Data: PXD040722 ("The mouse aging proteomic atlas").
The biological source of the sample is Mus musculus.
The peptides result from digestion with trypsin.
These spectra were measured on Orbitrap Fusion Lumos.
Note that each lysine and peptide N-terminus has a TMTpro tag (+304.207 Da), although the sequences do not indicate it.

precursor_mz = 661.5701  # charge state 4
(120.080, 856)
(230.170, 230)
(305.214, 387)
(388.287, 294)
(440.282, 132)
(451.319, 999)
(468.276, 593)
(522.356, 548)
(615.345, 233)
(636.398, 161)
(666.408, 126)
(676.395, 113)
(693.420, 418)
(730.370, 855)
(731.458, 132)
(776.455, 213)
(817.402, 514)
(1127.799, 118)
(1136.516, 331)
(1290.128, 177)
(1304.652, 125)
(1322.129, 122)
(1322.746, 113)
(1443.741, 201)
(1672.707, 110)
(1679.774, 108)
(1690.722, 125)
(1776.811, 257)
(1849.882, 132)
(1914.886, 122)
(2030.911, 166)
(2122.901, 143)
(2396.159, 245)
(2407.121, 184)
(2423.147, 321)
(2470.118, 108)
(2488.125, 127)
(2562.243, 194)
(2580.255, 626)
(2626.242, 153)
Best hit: YFDSFGDLSSASAIM(+15.99)GNAK with a calcium ion in place of two protons (+37.947 Da) (unlocalised)
How sure: 0.90
Observed mass: 2642.251 Da
Ion assignments:
- imm F, 120.080
- cleaved tag, 305.214
- a1, 440.282
- y1, 451.319
- b1, 468.276
- y2, 522.356
- b2, 615.345
- y3, 636.398
- y4-NH3, 676.395
- y4, 693.420
- b3, 730.370
- y5-CH4SO, 776.455
- b4, 817.402
- parent^2, 1322.129
- b13-H2O, 1672.707
- y14, 1679.774
- b13, 1690.722
- y16-CH4SO, 1849.882